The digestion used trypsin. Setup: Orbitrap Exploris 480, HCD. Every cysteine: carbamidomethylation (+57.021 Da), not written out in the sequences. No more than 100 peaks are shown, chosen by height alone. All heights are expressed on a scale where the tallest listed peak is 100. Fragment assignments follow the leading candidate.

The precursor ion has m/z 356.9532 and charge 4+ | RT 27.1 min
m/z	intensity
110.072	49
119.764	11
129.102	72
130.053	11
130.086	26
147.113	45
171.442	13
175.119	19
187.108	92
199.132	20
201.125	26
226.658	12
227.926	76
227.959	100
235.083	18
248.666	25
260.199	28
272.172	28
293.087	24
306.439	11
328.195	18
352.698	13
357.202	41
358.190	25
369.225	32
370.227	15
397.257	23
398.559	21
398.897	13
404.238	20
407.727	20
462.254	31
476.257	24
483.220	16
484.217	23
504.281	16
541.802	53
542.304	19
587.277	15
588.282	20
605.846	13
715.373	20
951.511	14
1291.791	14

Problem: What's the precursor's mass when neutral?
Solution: In daltons, 1423.784, from (m/z − 1.00728) × 4.

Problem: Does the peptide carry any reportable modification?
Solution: Nope.

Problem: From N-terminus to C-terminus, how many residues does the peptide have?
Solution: Number of residues: 12.

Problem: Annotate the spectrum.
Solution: y1 = 147.113; y2 = 260.199; y3 = 397.257; y3++ = 199.132; y4++ = 248.666; y9++ = 541.802; y10++ = 605.846; y10+++ = 404.238; y11++++ = 328.195; b7++ = 407.727; y1-H2O = 129.102; y1-NH3 = 130.086; a2 = 187.108; p-NH3++++ = 352.698; imm H = 110.072; y9++ 13C = 542.304

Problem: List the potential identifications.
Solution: DVKDSIRDVHIK (prob. 99%)